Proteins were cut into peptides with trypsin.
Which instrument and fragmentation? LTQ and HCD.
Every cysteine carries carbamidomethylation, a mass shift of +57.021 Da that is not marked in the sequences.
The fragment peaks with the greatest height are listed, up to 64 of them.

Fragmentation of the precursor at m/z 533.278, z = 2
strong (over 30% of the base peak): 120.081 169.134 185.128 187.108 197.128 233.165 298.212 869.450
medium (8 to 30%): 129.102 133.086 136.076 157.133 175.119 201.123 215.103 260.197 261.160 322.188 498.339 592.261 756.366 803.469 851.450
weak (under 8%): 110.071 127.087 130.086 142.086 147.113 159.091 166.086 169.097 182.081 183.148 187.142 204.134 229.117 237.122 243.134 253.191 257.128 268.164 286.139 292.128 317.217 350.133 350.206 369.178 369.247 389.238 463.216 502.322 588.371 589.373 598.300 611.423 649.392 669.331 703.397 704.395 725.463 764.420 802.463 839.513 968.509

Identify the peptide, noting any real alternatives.
DVSDFLEIK
Estimated probability: 99%

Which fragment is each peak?
immonium F at 120.081, y1-H2O+ at 129.102, y1-NH3+ at 130.086, y1+ at 147.113, a2+ at 187.108, b2+ at 215.103, y2+ at 260.197, SDF internal at 350.133, y3+ at 389.238, SDFL internal at 463.216, y4+ at 502.322, y5+ at 649.392, y6+ at 764.420, y7+ at 851.450

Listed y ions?
y1, y2, y3, y4, y5, y6 and y7.

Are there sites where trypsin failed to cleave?
None present.

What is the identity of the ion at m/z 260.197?
m/z: 260.197 | Ion: y2+ | Description: the last 2 residues (IK), charge 1+